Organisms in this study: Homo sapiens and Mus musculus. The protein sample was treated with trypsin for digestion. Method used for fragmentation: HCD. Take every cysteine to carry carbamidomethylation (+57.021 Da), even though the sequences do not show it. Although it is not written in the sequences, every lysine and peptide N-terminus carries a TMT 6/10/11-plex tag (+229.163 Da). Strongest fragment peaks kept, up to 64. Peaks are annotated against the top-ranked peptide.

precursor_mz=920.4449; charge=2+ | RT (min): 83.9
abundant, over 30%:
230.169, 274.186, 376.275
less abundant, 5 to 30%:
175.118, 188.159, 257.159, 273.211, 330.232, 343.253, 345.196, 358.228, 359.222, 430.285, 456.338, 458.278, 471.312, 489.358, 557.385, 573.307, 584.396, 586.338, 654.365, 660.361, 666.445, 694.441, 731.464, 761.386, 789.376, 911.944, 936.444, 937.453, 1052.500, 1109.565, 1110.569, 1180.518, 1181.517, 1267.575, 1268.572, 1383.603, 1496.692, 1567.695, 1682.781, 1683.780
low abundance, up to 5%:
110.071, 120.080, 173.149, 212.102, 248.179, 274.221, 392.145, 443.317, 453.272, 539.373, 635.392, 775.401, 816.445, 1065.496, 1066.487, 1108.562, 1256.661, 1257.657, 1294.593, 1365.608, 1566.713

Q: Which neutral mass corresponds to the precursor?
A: 1838.875 Da, from (m/z − 1.00728) × 2.

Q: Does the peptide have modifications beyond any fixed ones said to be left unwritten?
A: No, none to report.

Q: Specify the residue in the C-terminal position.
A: It is arginine (R).

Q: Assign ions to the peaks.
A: immonium F = 120.080 | y1 = 175.118 | cleaved tag = 230.169 | y2-NH3 = 257.159 | y2 = 274.186 | b1 = 345.196 | internal FED = 392.145 | a2 = 430.285 | b2 = 458.278 | b3 = 573.307 | y6 = 660.361 | a5 = 761.386 | y7 = 775.401 | b5 = 789.376 | precursor-NH3(2+) = 911.944 | b6 = 936.444 | b7 = 1065.496 | b8 = 1180.518 | y11 = 1267.575 | b12 = 1566.713

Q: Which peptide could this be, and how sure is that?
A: DLDSEFEDLASDVR
Est. probability: 0.99

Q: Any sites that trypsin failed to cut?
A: The peptide contains none.

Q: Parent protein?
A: PDZ domain-containing protein 8 (Pdzd8, B9EJ80, Mus musculus), residues 487 to 500.